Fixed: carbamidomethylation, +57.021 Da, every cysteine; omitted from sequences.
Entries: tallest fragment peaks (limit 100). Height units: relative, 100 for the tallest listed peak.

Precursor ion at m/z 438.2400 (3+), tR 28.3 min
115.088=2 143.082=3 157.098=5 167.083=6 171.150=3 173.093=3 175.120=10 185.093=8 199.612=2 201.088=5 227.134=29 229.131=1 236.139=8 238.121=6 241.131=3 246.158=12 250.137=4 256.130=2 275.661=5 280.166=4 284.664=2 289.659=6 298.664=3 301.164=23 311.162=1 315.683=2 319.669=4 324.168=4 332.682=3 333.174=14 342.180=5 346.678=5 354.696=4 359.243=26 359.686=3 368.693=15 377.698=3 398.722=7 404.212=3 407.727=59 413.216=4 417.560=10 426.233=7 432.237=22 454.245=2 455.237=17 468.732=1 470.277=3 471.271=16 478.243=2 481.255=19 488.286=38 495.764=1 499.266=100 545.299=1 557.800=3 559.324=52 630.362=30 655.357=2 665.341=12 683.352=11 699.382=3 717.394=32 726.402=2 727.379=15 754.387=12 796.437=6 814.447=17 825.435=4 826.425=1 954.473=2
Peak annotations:
* 175.120 = y(1) +R
* 246.158 = y(2) +A
* 359.243 = y(3) +L
* 488.286 = y(4) +E
* 559.324 = y(5) +A
* 280.166 = y(5)^2
* 630.362 = y(6) +A
* 315.683 = y(6)^2
* 717.394 = y(7) +S
* 814.447 = y(8) +P
* 407.727 = y(8)^2
* 301.164 = b(3) +RSG
* 199.612 = b(4)^2 +P
* 499.266 = b(5) +T
* 250.137 = b(5)^2
* 298.664 = b(6)^2 +P
* 683.352 = b(7) +S
* 342.180 = b(7)^2
* 754.387 = b(8) +A
* 377.698 = b(8)^2
* 413.216 = b(9)^2 +A
* 954.473 = b(10) +E
* 229.131 = y(2)-NH3
* 470.277 = y(4)-H2O
* 699.382 = y(7)-H2O
* 796.437 = y(8)-H2O
* 398.722 = y(8)-H2O^2
* 481.255 = b(5)-H2O
* 241.131 = b(5)-H2O^2
* 289.659 = b(6)-H2O^2
* 665.341 = b(7)-H2O
* 333.174 = b(7)-H2O^2
* 368.693 = b(8)-H2O^2
* 404.212 = b(9)-H2O^2
* 468.732 = b(10)-H2O^2
* 471.271 = a(5)
* 655.357 = a(7)
* 432.237 = precursor-H2O^3
* 115.088 = int. AA-CO
* 143.082 = int. AA
* 157.098 = int. PS-CO
* 167.083 = int. PS-H2O
* 173.093 = int. AE-CO
* 185.093 = int. PS
* 201.088 = int. AE
* 238.121 = int. GPT-H2O
* 256.130 = int. GPT
Candidates, best first:
* RSGPTPSAAELAR, high
Molecular formula: C54H93N19O19
Theoretical neutral mass: 1311.6895 Da
Precursor error: +6.6 ppm
Bonds covered: 10 of 12
From protein: NUAK family SNF1-like kinase 2 (NUAK2, Q9H093)
Position in protein: 9-21
Taxon: Homo sapiens
Order not fixed by the main ion series: R1-G3

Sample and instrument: Derived from Homo sapiens. The peptides result from digestion with trypsin. Fragmented using HCD.